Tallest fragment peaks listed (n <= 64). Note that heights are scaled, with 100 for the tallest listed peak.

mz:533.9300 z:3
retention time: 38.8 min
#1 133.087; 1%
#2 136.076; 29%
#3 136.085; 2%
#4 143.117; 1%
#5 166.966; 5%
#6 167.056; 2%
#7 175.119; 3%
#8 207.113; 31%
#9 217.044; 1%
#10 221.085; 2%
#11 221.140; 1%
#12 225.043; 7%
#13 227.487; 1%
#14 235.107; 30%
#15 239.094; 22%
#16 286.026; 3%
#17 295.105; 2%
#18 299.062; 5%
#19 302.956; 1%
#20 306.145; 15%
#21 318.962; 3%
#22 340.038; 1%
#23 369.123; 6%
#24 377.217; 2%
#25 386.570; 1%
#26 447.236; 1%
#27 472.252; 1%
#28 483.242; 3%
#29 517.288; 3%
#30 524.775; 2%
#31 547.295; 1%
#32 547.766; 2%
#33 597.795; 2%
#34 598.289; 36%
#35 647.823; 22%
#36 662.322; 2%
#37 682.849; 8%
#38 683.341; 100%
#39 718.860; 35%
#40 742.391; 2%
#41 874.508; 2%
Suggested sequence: YAAVTQ[Deamidated]FEATDARR - confident
Theoretical neutral mass: 1598.7689 Da
Precursor mass error: -0.4 ppm
Share of listed intensity explained: 77%
Stretches of unproven order: F7-T10, D11-R13
What each peak is:
175.119  y1
517.288  y4
483.242  y8++
547.766  y9++
598.289  y10++
647.823  y11++
683.341  y12++
718.860  y13++
235.107  b2
306.145  b3
207.113  a2
136.076  immonium Y

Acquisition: Organism(s): Homo sapiens. Protein cleavage by trypsin. Spectra were acquired by HCD fragmentation.